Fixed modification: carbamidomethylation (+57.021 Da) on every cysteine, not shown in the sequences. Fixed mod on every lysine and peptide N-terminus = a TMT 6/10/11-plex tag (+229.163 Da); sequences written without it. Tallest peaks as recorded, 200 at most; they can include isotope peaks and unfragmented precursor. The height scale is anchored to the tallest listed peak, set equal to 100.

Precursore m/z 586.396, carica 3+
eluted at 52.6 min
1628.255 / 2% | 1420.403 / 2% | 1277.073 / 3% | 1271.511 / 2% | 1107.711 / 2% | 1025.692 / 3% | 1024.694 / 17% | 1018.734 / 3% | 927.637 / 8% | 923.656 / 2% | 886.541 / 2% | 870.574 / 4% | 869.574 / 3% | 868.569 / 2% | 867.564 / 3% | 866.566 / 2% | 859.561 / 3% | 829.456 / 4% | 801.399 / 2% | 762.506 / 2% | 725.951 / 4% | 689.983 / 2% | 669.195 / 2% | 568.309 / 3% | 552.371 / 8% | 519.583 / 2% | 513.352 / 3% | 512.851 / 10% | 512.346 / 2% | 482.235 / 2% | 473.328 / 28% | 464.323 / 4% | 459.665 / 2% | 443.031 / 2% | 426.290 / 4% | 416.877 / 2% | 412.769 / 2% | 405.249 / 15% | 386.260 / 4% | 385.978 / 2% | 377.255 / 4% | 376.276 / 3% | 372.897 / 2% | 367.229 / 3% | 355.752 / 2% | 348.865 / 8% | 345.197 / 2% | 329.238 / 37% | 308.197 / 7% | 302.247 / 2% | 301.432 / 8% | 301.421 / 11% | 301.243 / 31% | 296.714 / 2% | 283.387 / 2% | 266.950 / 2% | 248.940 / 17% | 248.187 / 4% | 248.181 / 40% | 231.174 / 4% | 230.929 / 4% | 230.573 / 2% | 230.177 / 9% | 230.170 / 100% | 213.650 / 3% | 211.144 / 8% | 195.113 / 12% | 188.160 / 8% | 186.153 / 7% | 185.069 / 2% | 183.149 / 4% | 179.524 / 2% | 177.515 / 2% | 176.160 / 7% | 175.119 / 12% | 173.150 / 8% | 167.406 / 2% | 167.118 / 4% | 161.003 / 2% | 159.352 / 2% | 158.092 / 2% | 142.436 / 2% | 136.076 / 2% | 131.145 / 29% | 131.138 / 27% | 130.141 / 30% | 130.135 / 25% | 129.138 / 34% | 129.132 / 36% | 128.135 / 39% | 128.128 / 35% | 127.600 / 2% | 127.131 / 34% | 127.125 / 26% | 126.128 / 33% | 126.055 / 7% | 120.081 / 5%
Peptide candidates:
1) VPPPLPPKPK	confident
Mods: only the fixed ones | Chemical formula: C77[13C]12H148N15[15N]3O17 | Explained intensity: 68% | Bond coverage: 6 of 9 | Organism: Mus musculus | Order taken from the database: P3-L5, P7-K8
Ions assigned: 126.128 reporter ion; 127.125 reporter ion; 127.131 reporter ion; 128.128 reporter ion; 128.135 reporter ion; 129.132 reporter ion; 129.138 reporter ion; 130.135 reporter ion; 130.141 reporter ion; 131.138 reporter ion; 131.145 reporter ion; 230.170 intact tag; 301.243 a1; 302.247 a1 iso1; 308.197 int. PPL; 329.238 b1; 376.276 y1; 405.249 int. PPPL; 426.290 b2; 464.323 y4^2; 473.328 y2; 512.851 y5^2; 513.352 y5^2 iso1; 552.371 int. PPK; 762.506 int. PLPPK; 859.561 int. PPLPPK; 927.637 y4; 1024.694 y5; 1025.692 y5 iso1

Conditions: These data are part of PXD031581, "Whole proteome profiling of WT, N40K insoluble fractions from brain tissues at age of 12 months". The analysed material came from Mus musculus. Sample conditions: run type: fraction series; material: hippocampus; time: 12 months of age; extract: RIPA-insoluble fraction (8 M urea, 2% SDS); tmt mix: wild type and N40K transgenic; fraction: 34. Digestion was done with trypsin. For these measurements the instrument was Q Exactive HF and fragmentation was done by HCD.